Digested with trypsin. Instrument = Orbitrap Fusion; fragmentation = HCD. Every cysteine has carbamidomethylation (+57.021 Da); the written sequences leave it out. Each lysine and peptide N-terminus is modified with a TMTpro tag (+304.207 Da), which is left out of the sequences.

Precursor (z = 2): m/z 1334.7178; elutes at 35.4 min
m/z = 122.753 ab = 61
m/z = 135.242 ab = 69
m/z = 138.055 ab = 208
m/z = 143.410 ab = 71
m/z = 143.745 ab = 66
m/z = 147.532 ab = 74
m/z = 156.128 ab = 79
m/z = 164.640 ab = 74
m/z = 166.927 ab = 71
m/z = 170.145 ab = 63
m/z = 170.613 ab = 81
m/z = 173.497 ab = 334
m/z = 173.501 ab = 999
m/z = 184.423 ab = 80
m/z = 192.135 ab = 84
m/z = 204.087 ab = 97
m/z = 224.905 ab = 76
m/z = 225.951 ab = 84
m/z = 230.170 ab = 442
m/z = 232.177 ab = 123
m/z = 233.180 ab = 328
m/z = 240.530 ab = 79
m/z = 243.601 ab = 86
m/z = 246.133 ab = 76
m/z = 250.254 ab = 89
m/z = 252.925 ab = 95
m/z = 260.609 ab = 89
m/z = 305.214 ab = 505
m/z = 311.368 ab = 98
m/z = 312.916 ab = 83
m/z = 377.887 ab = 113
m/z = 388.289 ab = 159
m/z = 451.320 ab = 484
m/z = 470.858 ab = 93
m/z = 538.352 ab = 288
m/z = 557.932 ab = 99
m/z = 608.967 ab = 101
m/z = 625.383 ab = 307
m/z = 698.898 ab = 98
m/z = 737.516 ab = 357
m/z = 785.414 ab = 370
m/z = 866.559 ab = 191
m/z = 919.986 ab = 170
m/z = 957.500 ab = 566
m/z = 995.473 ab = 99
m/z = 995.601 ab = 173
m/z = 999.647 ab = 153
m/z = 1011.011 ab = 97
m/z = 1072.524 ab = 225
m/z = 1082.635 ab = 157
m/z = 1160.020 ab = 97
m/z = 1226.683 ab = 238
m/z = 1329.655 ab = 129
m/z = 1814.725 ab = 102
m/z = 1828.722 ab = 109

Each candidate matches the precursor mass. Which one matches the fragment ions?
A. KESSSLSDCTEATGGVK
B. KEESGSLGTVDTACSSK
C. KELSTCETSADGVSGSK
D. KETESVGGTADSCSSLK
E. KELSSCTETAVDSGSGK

B (KEESGSLGTVDTACSSK). Counting the matched b and y ions gives 3 for A, 13 for B, 4 for C, 5 for D and 3 for E.

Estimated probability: 99%
Matched peaks: {"y1+": 451.320, "y2+": 538.352, "y3+": 625.383, "y4+": 785.414, "y6+": 957.500, "y7+": 1072.524, "y10+": 1329.655, "b1+": 737.516, "b2+": 866.559, "b3+": 995.601, "b4+": 1082.635, "b6+": 1226.683, "b8++": 698.898, "tag ion": 305.214}